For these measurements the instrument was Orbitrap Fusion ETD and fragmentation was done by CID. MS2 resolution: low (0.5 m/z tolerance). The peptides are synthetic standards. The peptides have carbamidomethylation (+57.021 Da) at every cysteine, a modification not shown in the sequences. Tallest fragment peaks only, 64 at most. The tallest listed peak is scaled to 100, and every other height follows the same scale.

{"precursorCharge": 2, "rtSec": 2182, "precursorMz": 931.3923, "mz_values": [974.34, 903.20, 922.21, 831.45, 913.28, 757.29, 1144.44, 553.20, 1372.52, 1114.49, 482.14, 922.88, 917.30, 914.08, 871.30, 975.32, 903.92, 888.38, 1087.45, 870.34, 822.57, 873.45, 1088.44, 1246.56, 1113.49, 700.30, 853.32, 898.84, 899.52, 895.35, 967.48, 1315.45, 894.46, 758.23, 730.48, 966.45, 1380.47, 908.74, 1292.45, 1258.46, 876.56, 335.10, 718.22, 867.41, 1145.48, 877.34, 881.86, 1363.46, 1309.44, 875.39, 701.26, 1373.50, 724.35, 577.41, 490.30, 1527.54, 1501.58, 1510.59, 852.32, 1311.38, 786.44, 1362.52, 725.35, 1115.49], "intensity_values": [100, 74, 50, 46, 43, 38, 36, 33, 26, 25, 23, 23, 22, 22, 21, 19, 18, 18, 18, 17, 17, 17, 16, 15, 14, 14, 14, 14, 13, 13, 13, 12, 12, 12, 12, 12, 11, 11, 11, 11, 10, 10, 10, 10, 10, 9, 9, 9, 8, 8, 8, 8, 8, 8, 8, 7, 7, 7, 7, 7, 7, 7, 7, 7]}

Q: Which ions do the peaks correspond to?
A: y(2) 335.10, y(3) 482.14, y(4) 553.20, y(5) 700.30, y(6) 757.29, y(7) 917.30, y(8) 974.34, y(9) 1087.45, y(10) 1144.44, y(11) 1258.46, y(12) 1315.45, y(13) 1372.52, y(14) 1501.58, y(15)++ 831.45, y(16)++ 881.86, b(4) 490.30, b(7) 718.22, b(9) 888.38, b(13) 1309.44, b(14) 1380.47, b(15) 1527.54, b(9)-H2O 870.34, b(9)-NH3 871.30, b(13)-NH3 1292.45, b(14)-H2O 1362.52, b(14)-NH3 1363.46, b(15)-NH3 1510.59, parent-H2O++ 922.21, y(8) isotope 975.32, y(10) isotope 1145.48, y(13) isotope 1373.50

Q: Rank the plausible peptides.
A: {"VTCEGGNGLGCGFAFCR": 0.99}

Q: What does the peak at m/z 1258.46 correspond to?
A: The peak at m/z 1258.46 is the ion y(11), which here means the last 11 residues (NGLGCGFAFCR), charge 1+.

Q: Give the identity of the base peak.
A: The annotation at m/z 974.34 is y(8), which stands for the last 8 residues (GCGFAFCR), charge 1+.